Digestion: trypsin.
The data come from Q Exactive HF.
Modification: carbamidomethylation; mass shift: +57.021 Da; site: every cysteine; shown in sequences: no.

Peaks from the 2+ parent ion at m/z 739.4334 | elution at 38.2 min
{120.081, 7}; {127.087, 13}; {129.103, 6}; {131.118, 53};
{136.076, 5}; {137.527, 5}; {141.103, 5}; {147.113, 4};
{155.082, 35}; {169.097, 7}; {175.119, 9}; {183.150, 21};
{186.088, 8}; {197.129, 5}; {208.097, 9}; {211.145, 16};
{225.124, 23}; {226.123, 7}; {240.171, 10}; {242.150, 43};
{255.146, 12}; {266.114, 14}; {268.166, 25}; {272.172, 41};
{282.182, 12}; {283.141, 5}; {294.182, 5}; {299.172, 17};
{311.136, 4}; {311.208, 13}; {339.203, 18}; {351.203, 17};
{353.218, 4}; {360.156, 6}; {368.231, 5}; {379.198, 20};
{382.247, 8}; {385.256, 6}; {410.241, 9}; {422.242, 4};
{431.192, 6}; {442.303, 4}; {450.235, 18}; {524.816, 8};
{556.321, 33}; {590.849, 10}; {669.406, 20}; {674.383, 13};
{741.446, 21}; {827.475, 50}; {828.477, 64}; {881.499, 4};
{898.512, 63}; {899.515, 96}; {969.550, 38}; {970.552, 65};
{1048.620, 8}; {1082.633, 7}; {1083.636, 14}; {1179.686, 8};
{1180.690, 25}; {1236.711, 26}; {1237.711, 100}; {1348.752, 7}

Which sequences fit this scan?
* LQGPLAASAIGNIPR, 0.99

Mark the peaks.
y1+ = 175.119, b2-NH3+ = 225.124, b2+ = 242.150, y2-NH3+ = 255.146, internal GPL = 268.166, y2+ = 272.172, internal PLA = 282.182, internal QGP = 283.141, b3+ = 299.172, internal GPLA = 339.203, internal PLAA = 353.218, y3-NH3+ = 368.231, b4-NH3+ = 379.198, y3+ = 385.256, y5+ = 556.321, y6+ = 669.406, y8+ = 827.475, y9+ = 898.512, y10+ = 969.550, y11+ = 1082.633, y12+ = 1179.686, y13+ = 1236.711

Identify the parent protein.
Vitellogenin B (A0A4Y5R7W2, Locusta migratoria), residues 63 to 77.

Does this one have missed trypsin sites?
Missed cleavages: none.